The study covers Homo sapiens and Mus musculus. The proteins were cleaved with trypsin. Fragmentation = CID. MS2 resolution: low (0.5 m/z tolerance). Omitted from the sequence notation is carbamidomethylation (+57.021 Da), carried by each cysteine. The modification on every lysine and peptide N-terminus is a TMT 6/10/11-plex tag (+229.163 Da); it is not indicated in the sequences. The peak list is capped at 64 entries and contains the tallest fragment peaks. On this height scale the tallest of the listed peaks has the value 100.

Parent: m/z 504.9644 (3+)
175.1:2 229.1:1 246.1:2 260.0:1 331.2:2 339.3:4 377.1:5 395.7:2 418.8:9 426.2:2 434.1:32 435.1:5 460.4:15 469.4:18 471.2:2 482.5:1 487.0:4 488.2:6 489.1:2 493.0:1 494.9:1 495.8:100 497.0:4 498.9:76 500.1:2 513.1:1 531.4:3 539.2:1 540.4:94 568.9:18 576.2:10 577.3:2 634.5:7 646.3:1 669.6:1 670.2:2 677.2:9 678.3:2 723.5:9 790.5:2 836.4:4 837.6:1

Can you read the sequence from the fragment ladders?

The precursor is at m/z 504.9644, its charge is 3+, and its neutral mass is 1511.871 Da.

From a start of water plus a proton (19.018), the y ions read from the C-terminal end:
y1 175.1: +156.1 = R
y2 246.1: +71.0 = A
y3 377.1: +131.0 = M
y4 434.1: +57.0 = G
y6 576.2: +142.1 = a mass that would fit A + A
y7 677.2: +101.0 = T
Interval from the last y ion to the full peptide (MH+): 835.7 = residues left unassigned

b ladder, read from the N-terminal end, beginning with a proton (1.007):
b? 723.5: +722.5 = residues left unassigned
b? 836.4: +112.9 = L/I

Reading, N- to C-terminus: <722.5>LT<142.1>GMAR (unresolved stretches are given as masses). Read L as L or I.

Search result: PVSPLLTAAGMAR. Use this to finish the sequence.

- (tmt)-PVSPL: calculated 722.453, observed 722.5
- AA: calculated 142.074, observed 142.1
Calculated mass 1511.870 Da; observed 1511.871 Da.

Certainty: 99%
Peak annotations:
- 175.1: y1
- 246.1: y2
- 339.3: y7(2+)
- 377.1: y3
- 395.7: y8(2+)
- 418.8: b6(2+)
- 434.1: y4
- 435.1: y4 iso1
- 460.4: b7-H2O(2+)
- 469.4: b7(2+)
- 488.2: y5-NH3
- 489.1: y5-NH3 iso1
- 495.8: b8-H2O(2+)
- 498.9: parent-H2O(3+)
- 531.4: b9-H2O(2+)
- 540.4: b9(2+)
- 568.9: b10(2+)
- 576.2: y6
- 577.3: y6 iso1
- 634.5: b11(2+)
- 677.2: y7
- 678.3: y7 iso1
- 723.5: b5
- 836.4: b6
- 837.6: b6 iso1